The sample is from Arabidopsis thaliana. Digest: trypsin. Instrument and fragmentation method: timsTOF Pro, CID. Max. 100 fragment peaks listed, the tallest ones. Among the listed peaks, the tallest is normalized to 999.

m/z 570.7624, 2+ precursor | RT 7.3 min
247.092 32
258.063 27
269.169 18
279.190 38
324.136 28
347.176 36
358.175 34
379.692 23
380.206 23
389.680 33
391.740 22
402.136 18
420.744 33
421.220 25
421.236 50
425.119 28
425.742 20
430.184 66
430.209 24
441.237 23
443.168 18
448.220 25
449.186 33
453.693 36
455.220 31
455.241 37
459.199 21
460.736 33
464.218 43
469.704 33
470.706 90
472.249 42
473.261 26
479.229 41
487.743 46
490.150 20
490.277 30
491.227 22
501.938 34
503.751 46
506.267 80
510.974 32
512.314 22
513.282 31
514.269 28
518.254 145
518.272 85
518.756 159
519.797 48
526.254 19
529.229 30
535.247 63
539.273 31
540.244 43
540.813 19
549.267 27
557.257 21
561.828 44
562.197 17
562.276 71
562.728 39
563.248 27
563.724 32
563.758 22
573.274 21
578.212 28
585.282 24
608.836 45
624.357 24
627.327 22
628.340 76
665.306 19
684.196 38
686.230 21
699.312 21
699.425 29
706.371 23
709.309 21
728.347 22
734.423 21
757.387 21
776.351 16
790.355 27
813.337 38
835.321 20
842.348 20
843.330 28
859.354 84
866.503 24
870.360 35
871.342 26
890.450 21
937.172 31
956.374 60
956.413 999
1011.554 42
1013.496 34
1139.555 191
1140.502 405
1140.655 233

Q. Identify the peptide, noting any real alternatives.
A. ALPC[Carbamidomethyl]NHEGSR, probability 99%

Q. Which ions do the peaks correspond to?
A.
ion	m/z
HEG internal	324.136
y7^2+	430.184
y4-H2O	430.209
y4	448.220
y8-H2O^2+	469.704
y9-H2O^2+	526.254
y9^2+	535.247
y5	585.282
y6	699.312
y7	859.354
y8	956.413

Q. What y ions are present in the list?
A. y4, y5, y6, y7, y8 and y9.

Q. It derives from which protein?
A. Disease resistance protein RPP13 (RPP13, Q9M667), residues 291 to 300; the same sequence is also encoded elsewhere (other genes: 12).

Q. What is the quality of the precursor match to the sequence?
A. Theoretical m/z = 570.7644, thus error = -3.5 ppm.

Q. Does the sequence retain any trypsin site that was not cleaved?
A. No, none.